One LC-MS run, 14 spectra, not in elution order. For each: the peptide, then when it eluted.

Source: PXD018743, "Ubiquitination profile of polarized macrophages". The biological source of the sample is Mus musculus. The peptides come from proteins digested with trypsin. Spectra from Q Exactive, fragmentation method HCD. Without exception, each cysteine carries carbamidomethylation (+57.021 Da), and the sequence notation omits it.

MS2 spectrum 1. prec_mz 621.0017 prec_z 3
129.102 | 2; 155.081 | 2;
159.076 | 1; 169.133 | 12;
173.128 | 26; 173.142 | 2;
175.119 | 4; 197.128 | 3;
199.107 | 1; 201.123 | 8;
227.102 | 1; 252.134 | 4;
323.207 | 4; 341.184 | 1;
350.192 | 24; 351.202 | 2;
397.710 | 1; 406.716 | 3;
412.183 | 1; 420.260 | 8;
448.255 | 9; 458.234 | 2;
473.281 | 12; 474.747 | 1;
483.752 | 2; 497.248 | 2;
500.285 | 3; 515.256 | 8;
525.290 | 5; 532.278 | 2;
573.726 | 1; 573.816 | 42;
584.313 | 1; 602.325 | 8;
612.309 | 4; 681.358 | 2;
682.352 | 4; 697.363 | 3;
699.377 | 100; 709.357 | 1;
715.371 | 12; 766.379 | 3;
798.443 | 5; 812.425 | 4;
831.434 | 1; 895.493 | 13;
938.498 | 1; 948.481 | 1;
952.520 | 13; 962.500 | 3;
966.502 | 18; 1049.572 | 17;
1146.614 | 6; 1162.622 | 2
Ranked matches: {"SLGK[GG]GSAPPGPVPEGQIR": "very strong"}
Fragment assignments:
| m/z | ion |
|---|---|
| 155.081 | int(PG) |
| 159.076 | int(SA) |
| 169.133 | int(PV-CO) |
| 173.128 | a2 |
| 175.119 | y1 |
| 197.128 | int(PV) |
| 199.107 | int(PE-CO) |
| 201.123 | b2 |
| 227.102 | int(PE) |
| 252.134 | int(PPG) |
| 341.184 | y6-H2O++ |
| 350.192 | y6++ |
| 351.202 | int(PGPV) |
| 397.710 | b8-H2O++ |
| 406.716 | b8++ |
| 412.183 | int(PEGQ) |
| 448.255 | y8++ |
| 458.234 | int(K[GG]GSA) |
| 473.281 | y4 |
| 474.747 | b10-H2O++ |
| 483.752 | b10++ |
| 500.285 | b4 |
| 525.290 | y10++ |
| 532.278 | b11++ |
| 573.816 | y11++ |
| 584.313 | y5-H2O |
| 602.325 | y5 |
| 681.358 | y14++ |
| 682.352 | y6-NH3 |
| 697.363 | b7-H2O |
| 699.377 | y6 |
| 715.371 | b7 |
| 798.443 | y7 |
| 812.425 | b8 |
| 895.493 | y8 |
| 938.498 | a10 |
| 948.481 | b10-H2O |
| 952.520 | y9 |
| 966.502 | b10 |
| 1049.572 | y10 |
| 1146.614 | y11 |
| 1162.622 | b12 |
Retention time: 39.4 min

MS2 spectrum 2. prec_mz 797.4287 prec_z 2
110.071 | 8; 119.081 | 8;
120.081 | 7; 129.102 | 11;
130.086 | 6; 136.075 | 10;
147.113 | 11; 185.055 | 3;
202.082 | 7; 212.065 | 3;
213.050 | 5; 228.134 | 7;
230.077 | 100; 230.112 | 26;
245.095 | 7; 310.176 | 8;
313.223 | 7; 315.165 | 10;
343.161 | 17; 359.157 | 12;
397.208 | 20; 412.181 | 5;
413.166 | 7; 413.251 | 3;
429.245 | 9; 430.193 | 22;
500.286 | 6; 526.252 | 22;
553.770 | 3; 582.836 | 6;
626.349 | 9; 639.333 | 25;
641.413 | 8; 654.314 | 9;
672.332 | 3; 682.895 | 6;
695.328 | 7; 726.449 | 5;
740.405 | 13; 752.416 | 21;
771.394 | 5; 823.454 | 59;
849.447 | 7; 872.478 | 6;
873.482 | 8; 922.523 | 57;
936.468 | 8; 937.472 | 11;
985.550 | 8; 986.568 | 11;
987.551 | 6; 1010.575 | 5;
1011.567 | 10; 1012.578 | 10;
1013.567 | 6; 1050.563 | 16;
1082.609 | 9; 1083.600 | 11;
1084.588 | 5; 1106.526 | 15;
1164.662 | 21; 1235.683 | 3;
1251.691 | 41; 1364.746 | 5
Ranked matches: {"DNISK[GG]VAIIESYK": "very strong"}
Fragment assignments:
| m/z | ion |
|---|---|
| 129.102 | y1-H2O |
| 130.086 | y1-NH3 |
| 136.075 | immonium Y |
| 147.113 | y1 |
| 202.082 | a2 |
| 212.065 | b2-H2O |
| 213.050 | b2-NH3 |
| 228.134 | int(NI) |
| 230.077 | b2 |
| 310.176 | y2 |
| 315.165 | a3 |
| 343.161 | b3 |
| 397.208 | y3 |
| 412.181 | b4-H2O |
| 413.166 | b4-NH3 |
| 413.251 | int(K[GG]VA) |
| 429.245 | int(SK[GG]V) |
| 430.193 | b4 |
| 500.286 | int(SK[GG]VA) |
| 526.252 | y4 |
| 582.836 | y9++ |
| 626.349 | y10++ |
| 639.333 | y5 |
| 654.314 | b5-H2O |
| 672.332 | b5 |
| 682.895 | y11++ |
| 752.416 | y6 |
| 771.394 | b6 |
| 823.454 | y7 |
| 922.523 | y8 |
| 1164.662 | y9 |
| 1251.691 | y10 |
Retention time: 55.0 min

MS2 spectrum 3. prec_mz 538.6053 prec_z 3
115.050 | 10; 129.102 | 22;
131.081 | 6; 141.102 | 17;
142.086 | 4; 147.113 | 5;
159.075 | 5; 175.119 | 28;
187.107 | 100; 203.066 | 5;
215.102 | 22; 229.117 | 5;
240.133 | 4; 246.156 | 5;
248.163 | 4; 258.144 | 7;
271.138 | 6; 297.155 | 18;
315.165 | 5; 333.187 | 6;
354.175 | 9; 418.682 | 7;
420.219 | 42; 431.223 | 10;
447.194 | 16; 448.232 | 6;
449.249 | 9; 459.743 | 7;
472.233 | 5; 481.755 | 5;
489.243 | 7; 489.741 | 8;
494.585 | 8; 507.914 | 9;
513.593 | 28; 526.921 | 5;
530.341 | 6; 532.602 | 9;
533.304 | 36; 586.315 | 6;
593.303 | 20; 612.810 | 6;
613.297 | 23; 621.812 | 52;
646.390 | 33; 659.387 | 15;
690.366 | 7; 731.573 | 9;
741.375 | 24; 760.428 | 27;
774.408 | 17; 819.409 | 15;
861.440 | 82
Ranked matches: {"EK[GG]GSSNHNLLSASR": "very strong"}
Fragment assignments:
| m/z | ion |
|---|---|
| 175.119 | y1 |
| 333.187 | y3 |
| 354.175 | b2-H2O |
| 418.682 | b7-H2O++ |
| 420.219 | y4 |
| 449.249 | y8++ |
| 532.602 | prec-H2O+++ |
| 533.304 | y5 |
| 593.303 | y11++ |
| 612.810 | y12-H2O++ |
| 613.297 | y12-NH3++ |
| 621.812 | y12++ |
| 646.390 | y6 |
| 760.428 | y7 |
Retention time: 25.9 min

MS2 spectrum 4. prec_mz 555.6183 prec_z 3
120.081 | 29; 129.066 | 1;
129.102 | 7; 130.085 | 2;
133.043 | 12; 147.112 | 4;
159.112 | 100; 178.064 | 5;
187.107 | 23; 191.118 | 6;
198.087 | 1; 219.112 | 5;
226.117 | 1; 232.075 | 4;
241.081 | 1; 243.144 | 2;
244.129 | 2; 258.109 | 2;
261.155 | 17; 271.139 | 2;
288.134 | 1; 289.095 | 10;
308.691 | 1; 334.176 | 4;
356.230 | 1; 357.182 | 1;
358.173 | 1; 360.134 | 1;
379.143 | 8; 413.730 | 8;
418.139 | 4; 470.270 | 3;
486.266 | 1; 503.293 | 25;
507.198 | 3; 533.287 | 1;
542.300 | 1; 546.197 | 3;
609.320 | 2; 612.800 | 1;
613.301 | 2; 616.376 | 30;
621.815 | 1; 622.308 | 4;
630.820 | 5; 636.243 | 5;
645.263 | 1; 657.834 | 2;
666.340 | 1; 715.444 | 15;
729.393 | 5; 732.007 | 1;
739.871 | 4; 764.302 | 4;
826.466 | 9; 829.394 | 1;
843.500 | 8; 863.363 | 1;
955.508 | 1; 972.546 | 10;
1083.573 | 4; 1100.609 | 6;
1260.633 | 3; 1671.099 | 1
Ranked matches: {"SVFACQEQVLK[GG]NK": "very strong"}
Fragment assignments:
| m/z | ion |
|---|---|
| 120.081 | immonium F |
| 129.102 | y1-H2O |
| 130.085 | y1-NH3 |
| 133.043 | immonium C(cam) |
| 147.112 | y1 |
| 159.112 | a2 |
| 187.107 | b2 |
| 191.118 | int(FA-CO) |
| 219.112 | int(FA) |
| 232.075 | int(AC) |
| 243.144 | y2-H2O |
| 244.129 | y2-NH3 |
| 258.109 | int(QE) |
| 261.155 | y2 |
| 289.095 | int(CQ) |
| 308.691 | y4++ |
| 334.176 | b3 |
| 356.230 | int(LK[GG]) |
| 360.134 | int(ACQ) |
| 379.143 | int(FAC) |
| 418.139 | int(CQE) |
| 470.270 | int(LK[GG]N) |
| 486.266 | y3-NH3 |
| 503.293 | y3 |
| 507.198 | int(FACQ) |
| 546.197 | int(CQEQ) |
| 616.376 | y4 |
| 621.815 | y9-H2O++ |
| 622.308 | y9-NH3++ |
| 630.820 | y9++ |
| 666.340 | y10++ |
| 715.444 | y5 |
| 739.871 | y11++ |
| 843.500 | y6 |
| 972.546 | y7 |
| 1083.573 | y8-NH3 |
| 1100.609 | y8 |
| 1260.633 | y9 |
Retention time: 43.8 min

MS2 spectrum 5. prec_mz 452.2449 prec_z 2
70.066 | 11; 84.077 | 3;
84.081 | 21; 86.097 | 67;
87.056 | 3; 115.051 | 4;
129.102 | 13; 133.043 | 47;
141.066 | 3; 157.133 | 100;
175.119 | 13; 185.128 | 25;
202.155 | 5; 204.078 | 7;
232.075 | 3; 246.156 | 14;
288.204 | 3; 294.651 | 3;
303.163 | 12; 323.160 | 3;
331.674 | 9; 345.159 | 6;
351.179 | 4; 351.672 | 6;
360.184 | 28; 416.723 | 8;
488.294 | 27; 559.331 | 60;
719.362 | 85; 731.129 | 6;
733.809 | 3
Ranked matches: {"ALCAK[GG]AR": "very strong"}
Fragment assignments:
| m/z | ion |
|---|---|
| 86.097 | immonium L/I |
| 133.043 | immonium C(cam) |
| 157.133 | a2 |
| 175.119 | y1 |
| 185.128 | b2 |
| 204.078 | int(CA-CO) |
| 232.075 | int(CA) |
| 246.156 | y2 |
| 345.159 | b3 |
| 351.672 | y5-NH3++ |
| 360.184 | y5++ |
| 416.723 | y6++ |
| 488.294 | y3 |
| 559.331 | y4 |
| 719.362 | y5 |
Retention time: 17.9 min

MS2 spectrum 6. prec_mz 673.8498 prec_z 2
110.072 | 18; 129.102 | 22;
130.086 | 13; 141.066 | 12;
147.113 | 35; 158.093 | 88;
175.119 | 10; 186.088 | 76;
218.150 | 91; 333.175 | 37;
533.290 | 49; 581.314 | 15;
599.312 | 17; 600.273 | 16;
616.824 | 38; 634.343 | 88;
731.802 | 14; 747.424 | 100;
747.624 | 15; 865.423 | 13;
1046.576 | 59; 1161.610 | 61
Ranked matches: {"NADGK[GG]ITSLDAK": "very strong"}
Fragment assignments:
| m/z | ion |
|---|---|
| 129.102 | y1-H2O |
| 130.086 | y1-NH3 |
| 147.113 | y1 |
| 158.093 | a2 |
| 186.088 | b2 |
| 218.150 | y2 |
| 333.175 | y3 |
| 533.290 | y5 |
| 581.314 | y10++ |
| 600.273 | b5 |
| 616.824 | y11++ |
| 634.343 | y6 |
| 747.424 | y7 |
| 1046.576 | y9 |
| 1161.610 | y10 |
Retention time: 32.7 min

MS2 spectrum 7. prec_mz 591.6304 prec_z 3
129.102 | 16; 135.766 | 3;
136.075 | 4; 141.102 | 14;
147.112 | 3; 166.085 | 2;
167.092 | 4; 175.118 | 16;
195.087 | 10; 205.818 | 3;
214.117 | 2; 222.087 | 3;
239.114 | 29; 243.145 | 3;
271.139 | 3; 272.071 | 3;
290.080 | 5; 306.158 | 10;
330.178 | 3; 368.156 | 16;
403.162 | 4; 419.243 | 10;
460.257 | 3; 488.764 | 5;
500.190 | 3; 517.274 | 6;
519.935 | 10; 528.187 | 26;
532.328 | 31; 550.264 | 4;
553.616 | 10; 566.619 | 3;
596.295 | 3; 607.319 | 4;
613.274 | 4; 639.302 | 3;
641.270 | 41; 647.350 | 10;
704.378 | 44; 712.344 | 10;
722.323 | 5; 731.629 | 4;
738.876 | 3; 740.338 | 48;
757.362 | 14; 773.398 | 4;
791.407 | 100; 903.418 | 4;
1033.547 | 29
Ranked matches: {"THECLVK[GG]SGDLLMR": "very strong"}
Fragment assignments:
| m/z | ion |
|---|---|
| 175.118 | y1 |
| 239.114 | b2 |
| 272.071 | int(EC-H2O) |
| 290.080 | int(EC) |
| 306.158 | y2 |
| 330.178 | int(K[GG]S) |
| 368.156 | b3 |
| 403.162 | int(ECL) |
| 419.243 | y3 |
| 500.190 | a4 |
| 517.274 | y8++ |
| 528.187 | b4 |
| 532.328 | y4 |
| 613.274 | a5 |
| 641.270 | b5 |
| 647.350 | y5 |
| 704.378 | y6 |
| 712.344 | a6 |
| 722.323 | b6-H2O |
| 740.338 | b6 |
| 773.398 | y7-H2O |
| 791.407 | y7 |
| 1033.547 | y8 |
Retention time: 46.1 min

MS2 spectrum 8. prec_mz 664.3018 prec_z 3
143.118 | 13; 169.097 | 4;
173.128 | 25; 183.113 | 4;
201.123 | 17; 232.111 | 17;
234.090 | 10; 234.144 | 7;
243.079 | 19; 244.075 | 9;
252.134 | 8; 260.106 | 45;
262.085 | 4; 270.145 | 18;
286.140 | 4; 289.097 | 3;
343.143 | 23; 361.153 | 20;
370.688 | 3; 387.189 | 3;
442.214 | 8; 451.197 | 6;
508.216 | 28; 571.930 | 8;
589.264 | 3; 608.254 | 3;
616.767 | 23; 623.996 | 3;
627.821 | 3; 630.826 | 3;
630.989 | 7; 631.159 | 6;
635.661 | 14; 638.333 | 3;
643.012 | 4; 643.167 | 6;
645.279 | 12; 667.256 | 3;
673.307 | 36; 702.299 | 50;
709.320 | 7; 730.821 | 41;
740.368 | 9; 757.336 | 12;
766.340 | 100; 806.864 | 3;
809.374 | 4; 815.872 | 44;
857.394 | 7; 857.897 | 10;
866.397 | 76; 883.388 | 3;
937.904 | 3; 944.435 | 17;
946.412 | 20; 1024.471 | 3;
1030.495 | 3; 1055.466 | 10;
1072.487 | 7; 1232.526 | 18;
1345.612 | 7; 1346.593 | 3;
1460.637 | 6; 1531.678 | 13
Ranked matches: {"VCTVADLCQK[GG]GHGGCSK": "very strong"}
Fragment assignments:
| m/z | ion |
|---|---|
| 173.128 | int(TV-CO) |
| 183.113 | int(TV-H2O) |
| 201.123 | int(TV) |
| 232.111 | a2 |
| 234.090 | int(CT-CO) |
| 234.144 | y2 |
| 244.075 | int(CT-H2O) |
| 260.106 | b2 |
| 262.085 | int(CT) |
| 286.140 | int(VAD) |
| 289.097 | int(CQ) |
| 343.143 | b3-H2O |
| 361.153 | b3 |
| 387.189 | int(TVAD) |
| 442.214 | b4-H2O |
| 451.197 | y4 |
| 508.216 | y5 |
| 608.254 | y10-NH3++ |
| 616.767 | y10++ |
| 645.279 | y6 |
| 673.307 | y11++ |
| 702.299 | y7 |
| 730.821 | y12++ |
| 757.336 | y13-H2O++ |
| 766.340 | y13++ |
| 806.864 | y14-H2O++ |
| 815.872 | y14++ |
| 857.394 | y15-H2O++ |
| 857.897 | y15-H2O++ M+1 |
| 866.397 | y15++ |
| 937.904 | y16-NH3++ |
| 944.435 | y8 |
| 946.412 | y16++ |
| 1055.466 | y9-NH3 |
| 1072.487 | y9 |
| 1232.526 | y10 |
| 1345.612 | y11 |
| 1460.637 | y12 |
| 1531.678 | y13 |
Retention time: 31.0 min

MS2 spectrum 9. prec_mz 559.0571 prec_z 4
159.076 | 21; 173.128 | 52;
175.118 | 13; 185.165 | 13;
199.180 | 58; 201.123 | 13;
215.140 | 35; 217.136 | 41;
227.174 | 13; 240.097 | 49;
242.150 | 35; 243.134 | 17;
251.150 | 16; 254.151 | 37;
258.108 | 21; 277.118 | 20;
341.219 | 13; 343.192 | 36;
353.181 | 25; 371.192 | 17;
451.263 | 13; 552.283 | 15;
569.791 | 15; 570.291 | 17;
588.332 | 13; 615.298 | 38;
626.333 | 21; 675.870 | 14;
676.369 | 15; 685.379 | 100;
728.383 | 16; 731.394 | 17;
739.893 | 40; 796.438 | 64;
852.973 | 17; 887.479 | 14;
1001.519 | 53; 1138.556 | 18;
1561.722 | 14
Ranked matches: {"ASLEQLLQVLHNTTPHYIR": "very strong"}
Fragment assignments:
| m/z | ion |
|---|---|
| 159.076 | b2 |
| 173.128 | int(SL-CO) |
| 175.118 | y1 |
| 199.180 | int(LL-CO) |
| 201.123 | int(SL) |
| 215.140 | int(LE-CO) |
| 227.174 | int(LL) |
| 240.097 | int(EQ-H2O) |
| 242.150 | int(QL) |
| 243.134 | int(LE) |
| 251.150 | int(LH) |
| 254.151 | b3-H2O |
| 258.108 | int(EQ) |
| 341.219 | int(LQV) |
| 343.192 | y5++ |
| 353.181 | int(LEQ-H2O) |
| 371.192 | int(LEQ) |
| 451.263 | y3 |
| 569.791 | y9++ |
| 570.291 | y9++ M+1 |
| 588.332 | y4 |
| 626.333 | y10++ |
| 675.870 | y11++ |
| 676.369 | y11++ M+1 |
| 685.379 | y5 |
| 731.394 | y12-NH3++ |
| 739.893 | y12++ |
| 796.438 | y13++ |
| 852.973 | y14++ |
| 887.479 | y7 |
| 1001.519 | y8 |
| 1138.556 | y9 |
Retention time: 79.9 min

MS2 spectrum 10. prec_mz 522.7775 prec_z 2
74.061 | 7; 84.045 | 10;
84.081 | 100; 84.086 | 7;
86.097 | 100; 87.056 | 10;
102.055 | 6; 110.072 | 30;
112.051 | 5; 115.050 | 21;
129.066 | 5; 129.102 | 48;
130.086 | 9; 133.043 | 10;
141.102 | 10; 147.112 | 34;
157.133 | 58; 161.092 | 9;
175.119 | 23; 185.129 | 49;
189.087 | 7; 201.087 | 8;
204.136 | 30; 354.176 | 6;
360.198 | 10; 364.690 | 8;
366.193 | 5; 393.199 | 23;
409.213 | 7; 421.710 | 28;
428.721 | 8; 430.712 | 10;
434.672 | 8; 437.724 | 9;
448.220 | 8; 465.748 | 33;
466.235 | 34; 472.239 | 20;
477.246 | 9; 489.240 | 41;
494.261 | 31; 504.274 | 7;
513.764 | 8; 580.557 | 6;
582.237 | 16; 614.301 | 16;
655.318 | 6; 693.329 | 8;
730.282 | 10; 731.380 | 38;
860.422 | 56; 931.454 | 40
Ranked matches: {"LAEK[GG]ENAR": "very strong"}
Fragment assignments:
| m/z | ion |
|---|---|
| 84.045 | immonium E-H2O |
| 86.097 | immonium L/I |
| 87.056 | immonium N |
| 102.055 | immonium E |
| 157.133 | a2 |
| 175.119 | y1 |
| 185.129 | b2 |
| 201.087 | int(AE) |
| 360.198 | y3 |
| 366.193 | y5++ |
| 421.710 | y6-H2O++ |
| 430.712 | y6++ |
| 466.235 | y7++ |
| 489.240 | y4 |
| 513.764 | prec-H2O++ |
| 731.380 | y5 |
| 860.422 | y6 |
| 931.454 | y7 |
Retention time: 16.9 min

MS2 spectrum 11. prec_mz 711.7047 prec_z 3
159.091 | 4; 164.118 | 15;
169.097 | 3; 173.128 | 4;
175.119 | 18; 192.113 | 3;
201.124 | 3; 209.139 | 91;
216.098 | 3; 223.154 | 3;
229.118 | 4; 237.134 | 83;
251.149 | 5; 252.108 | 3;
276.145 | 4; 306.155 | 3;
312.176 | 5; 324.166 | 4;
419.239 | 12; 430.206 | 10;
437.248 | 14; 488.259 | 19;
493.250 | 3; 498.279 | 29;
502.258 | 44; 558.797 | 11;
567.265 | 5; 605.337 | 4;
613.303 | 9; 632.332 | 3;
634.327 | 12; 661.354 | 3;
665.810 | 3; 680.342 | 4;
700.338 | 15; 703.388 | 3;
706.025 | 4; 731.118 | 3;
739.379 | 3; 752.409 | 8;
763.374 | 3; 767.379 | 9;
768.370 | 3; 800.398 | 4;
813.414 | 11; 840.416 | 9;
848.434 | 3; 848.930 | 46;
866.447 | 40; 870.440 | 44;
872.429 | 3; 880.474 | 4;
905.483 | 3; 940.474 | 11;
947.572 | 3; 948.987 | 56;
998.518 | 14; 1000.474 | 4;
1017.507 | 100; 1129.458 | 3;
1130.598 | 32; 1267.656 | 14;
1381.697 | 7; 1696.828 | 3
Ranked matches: {"HVSLPAFNHLFGLSDSVHR": "very strong"}
Fragment assignments:
| m/z | ion |
|---|---|
| 169.097 | int(PA) |
| 173.128 | int(SL-CO) |
| 175.119 | y1 |
| 201.124 | int(SL) |
| 209.139 | a2 |
| 223.154 | int(HL-CO) |
| 237.134 | b2 |
| 251.149 | int(HL) |
| 252.108 | int(NH) |
| 306.155 | b3-H2O |
| 312.176 | y2 |
| 324.166 | b3 |
| 419.239 | b4-H2O |
| 430.206 | int(PAFN) |
| 437.248 | b4 |
| 493.250 | b9-H2O++ |
| 498.279 | y4 |
| 502.258 | b9++ |
| 558.797 | b10++ |
| 567.265 | int(PAFNH) |
| 605.337 | b6 |
| 613.303 | y5 |
| 632.332 | b11++ |
| 634.327 | y11++ |
| 700.338 | y6 |
| 706.025 | prec-NH3+++ |
| 752.409 | b7 |
| 800.398 | y14++ |
| 813.414 | y7 |
| 840.416 | y15-NH3++ |
| 848.434 | b8-H2O |
| 848.930 | y15++ |
| 866.447 | b8 |
| 870.440 | y8 |
| 905.483 | y16++ |
| 940.474 | y17-NH3++ |
| 948.987 | y17++ |
| 998.518 | y18++ |
| 1000.474 | y9-NH3 |
| 1017.507 | y9 |
| 1130.598 | y10 |
| 1267.656 | y11 |
| 1381.697 | y12 |
| 1696.828 | y15 |
Retention time: 66.1 min

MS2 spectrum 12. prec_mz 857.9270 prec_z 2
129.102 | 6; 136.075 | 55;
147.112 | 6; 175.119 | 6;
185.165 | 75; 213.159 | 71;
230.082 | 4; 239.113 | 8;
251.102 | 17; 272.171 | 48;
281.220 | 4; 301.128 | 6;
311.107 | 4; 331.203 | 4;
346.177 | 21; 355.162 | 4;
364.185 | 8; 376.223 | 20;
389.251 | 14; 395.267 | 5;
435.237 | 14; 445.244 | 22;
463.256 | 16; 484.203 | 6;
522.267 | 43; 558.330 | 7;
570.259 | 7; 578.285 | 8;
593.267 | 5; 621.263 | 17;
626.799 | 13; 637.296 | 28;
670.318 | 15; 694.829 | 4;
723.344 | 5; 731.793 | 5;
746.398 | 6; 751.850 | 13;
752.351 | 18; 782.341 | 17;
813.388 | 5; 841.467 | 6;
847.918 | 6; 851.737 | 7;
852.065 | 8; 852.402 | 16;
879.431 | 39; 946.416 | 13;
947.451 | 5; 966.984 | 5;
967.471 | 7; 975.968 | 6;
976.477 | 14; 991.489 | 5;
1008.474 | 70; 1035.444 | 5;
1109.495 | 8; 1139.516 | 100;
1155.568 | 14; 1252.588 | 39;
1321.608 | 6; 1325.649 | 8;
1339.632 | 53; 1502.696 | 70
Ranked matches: {"VIYSLMEK[GG]DSYPR": "very strong"}
Fragment assignments:
| m/z | ion |
|---|---|
| 136.075 | immonium Y |
| 175.119 | y1 |
| 185.165 | a2 |
| 213.159 | b2 |
| 251.102 | int(YS) |
| 272.171 | y2 |
| 346.177 | int(IYS-H2O) |
| 364.185 | int(IYS) |
| 376.223 | b3 |
| 435.237 | y3 |
| 445.244 | b4-H2O |
| 463.256 | b4 |
| 522.267 | y4 |
| 558.330 | b5-H2O |
| 570.259 | y8++ |
| 626.799 | y9++ |
| 637.296 | y5 |
| 670.318 | y10++ |
| 751.850 | y11++ |
| 752.351 | y11++ M+1 |
| 879.431 | y6 |
| 1008.474 | y7 |
| 1139.516 | y8 |
| 1252.588 | y9 |
| 1321.608 | y10-H2O |
| 1339.632 | y10 |
| 1502.696 | y11 |
Retention time: 52.1 min

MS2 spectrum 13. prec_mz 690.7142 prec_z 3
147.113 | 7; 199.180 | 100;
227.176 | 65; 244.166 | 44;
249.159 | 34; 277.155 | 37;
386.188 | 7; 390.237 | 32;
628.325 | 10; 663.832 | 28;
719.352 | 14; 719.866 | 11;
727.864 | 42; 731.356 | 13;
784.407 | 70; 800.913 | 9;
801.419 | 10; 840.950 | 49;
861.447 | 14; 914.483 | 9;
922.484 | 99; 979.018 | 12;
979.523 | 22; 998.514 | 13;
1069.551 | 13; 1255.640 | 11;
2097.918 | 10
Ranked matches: {"ILYLIQAWAHAFRNEPK": "very strong"}
Fragment assignments:
| m/z | ion |
|---|---|
| 147.113 | y1 |
| 199.180 | a2 |
| 227.176 | b2 |
| 244.166 | y2 |
| 249.159 | int(LY-CO) |
| 277.155 | int(LY) |
| 390.237 | b3 |
| 628.325 | y10++ |
| 663.832 | y11++ |
| 719.352 | y12-NH3++ |
| 727.864 | y12++ |
| 784.407 | y13++ |
| 840.950 | y14++ |
| 861.447 | y7 |
| 922.484 | y15++ |
| 979.018 | y16++ |
| 979.523 | y16++ M+1 |
| 998.514 | y8 |
| 1069.551 | y9 |
| 1255.640 | y10 |
Retention time: 82.6 min

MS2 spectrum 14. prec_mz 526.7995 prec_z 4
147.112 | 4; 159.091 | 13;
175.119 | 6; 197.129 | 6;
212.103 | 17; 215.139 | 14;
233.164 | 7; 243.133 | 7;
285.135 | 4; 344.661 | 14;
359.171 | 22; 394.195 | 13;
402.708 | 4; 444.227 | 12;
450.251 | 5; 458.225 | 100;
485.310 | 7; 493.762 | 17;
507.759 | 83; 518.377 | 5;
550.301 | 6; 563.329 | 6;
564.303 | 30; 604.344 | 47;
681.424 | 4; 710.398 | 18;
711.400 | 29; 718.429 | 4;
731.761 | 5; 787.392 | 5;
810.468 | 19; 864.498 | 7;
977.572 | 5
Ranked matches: {"HLANHDVQVILFLPNFVK": "very strong"}
Fragment assignments:
| m/z | ion |
|---|---|
| 147.112 | y1 |
| 197.129 | y3++ |
| 212.103 | int(PN) |
| 344.661 | b6++ |
| 359.171 | int(PNF) |
| 394.195 | b7++ |
| 458.225 | b8++ |
| 507.759 | b9++ |
| 564.303 | b10++ |
| 604.344 | y5 |
| 787.392 | b7 |
| 864.498 | y7 |
| 977.572 | y8 |
Retention time: 75.9 min